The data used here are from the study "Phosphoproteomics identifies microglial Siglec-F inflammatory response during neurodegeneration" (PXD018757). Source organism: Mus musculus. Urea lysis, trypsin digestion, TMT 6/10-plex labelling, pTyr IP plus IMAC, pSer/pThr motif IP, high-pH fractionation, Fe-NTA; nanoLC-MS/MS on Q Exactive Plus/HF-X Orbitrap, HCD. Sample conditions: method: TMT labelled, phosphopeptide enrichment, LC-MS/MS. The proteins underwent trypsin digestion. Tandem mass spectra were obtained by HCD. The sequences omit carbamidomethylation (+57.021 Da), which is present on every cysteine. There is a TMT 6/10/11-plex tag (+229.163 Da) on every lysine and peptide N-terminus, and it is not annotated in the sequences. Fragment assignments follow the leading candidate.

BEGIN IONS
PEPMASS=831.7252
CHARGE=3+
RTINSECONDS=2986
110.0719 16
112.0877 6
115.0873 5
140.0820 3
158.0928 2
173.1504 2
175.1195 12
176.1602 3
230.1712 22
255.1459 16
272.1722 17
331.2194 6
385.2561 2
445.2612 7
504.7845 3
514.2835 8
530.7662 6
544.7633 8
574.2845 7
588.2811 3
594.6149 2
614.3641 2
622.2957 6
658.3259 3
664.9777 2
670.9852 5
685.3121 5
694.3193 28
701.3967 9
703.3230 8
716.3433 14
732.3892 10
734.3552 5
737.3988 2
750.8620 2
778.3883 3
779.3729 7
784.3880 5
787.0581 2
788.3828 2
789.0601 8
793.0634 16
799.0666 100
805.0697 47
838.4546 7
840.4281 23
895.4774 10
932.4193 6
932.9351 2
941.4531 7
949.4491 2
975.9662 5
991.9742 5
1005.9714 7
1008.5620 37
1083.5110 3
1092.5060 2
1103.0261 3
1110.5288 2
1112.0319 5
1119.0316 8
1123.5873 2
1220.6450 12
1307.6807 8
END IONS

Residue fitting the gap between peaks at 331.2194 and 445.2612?
For a gap of 114.0418, the match is asparagine (N), with residue mass 114.0429.

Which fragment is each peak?
immonium H	110.0719
immonium R-NH3	112.0877
y(1)-NH3	158.0928
y(1)	175.1195
intact tag	230.1712
y(2)-NH3	255.1459
y(2)	272.1722
b(1)	331.2194
y(3)	385.2561
b(2)	445.2612
y(9)++	504.7845
b(3)-H3PO4	514.2835
b(8)-H3PO4++	544.7633
b(9)-H3PO4++	588.2811
y(5)	614.3641
b(11)-H3PO4++	694.3193
y(6)	701.3967
b(5)-H3PO4	716.3433
y(13)++	732.3892
b(12)-H3PO4++	750.8620
b(13)-H3PO4++	779.3729
prec-H3PO4+++	799.0666
y(7)	838.4546
y(15)++	840.4281
y(8)	895.4774
b(7)-H3PO4	932.4193
y(17)++	941.4531
y(18)-H3PO4++	975.9662
b(17)-H3PO4++	1005.9714
y(9)	1008.5620
y(10)	1123.5873
y(11)	1220.6450
y(12)	1307.6807

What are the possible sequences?
1) TNS(ph)SDSERSPDLGHSTQIPR (prob. 0.90)
2) TNSS(ph)DSERSPDLGHSTQIPR (prob. 0.10)
The doubt is over which residue is modified.